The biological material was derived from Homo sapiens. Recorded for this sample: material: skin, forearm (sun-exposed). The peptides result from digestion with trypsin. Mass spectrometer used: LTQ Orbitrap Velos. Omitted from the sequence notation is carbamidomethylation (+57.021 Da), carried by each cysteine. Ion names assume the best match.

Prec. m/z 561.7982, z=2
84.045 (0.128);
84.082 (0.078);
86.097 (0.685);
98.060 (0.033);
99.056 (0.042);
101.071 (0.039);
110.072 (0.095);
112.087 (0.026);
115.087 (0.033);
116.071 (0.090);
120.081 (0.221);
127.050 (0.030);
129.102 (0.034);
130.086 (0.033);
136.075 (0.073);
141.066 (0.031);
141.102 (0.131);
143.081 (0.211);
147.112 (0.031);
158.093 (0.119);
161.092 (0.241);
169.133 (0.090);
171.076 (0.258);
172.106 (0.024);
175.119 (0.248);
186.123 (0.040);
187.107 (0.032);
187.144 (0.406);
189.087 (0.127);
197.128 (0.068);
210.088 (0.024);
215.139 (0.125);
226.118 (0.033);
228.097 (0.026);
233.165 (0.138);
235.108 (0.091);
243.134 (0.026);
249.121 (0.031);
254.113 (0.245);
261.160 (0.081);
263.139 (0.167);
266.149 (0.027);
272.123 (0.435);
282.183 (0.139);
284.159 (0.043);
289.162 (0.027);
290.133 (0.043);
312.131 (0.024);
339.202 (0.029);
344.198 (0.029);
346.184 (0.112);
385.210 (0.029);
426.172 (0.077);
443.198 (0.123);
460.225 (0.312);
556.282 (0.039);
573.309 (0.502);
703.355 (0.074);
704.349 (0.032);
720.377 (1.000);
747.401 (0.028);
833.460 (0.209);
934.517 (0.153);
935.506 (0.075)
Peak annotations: 175.119 is y1; 289.162 is y2; 346.184 is y3; 460.225 is y4; 573.309 is y5; 720.377 is y6; 833.460 is y7; 934.517 is y8; 189.087 is b2; 290.133 is b3; 158.093 is y1-NH3; 443.198 is y4-NH3; 556.282 is y5-NH3; 703.355 is y6-NH3; 171.076 is b2-H2O; 272.123 is b3-H2O; 385.210 is b4-H2O; 161.092 is a2; 187.144 is internal TI-CO; 197.128 is internal TI-H2O; 215.139 is internal TI; 233.165 is internal IF-CO; 261.160 is internal IF; 86.097 is imm L/I; 112.087 is imm R-NH3; 120.081 is imm F
Candidates:
  TSTIFLNGNR (99%)
Modifications: none
Error: -1.0 ppm
Intensity explained: 70%
Bond coverage: 8 of 9
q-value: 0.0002
Protein: Tenascin-X (TNXB, P22105)
Protein positions: 4043-4052
Organism: Homo sapiens
Stretches of unproven order: T1-S2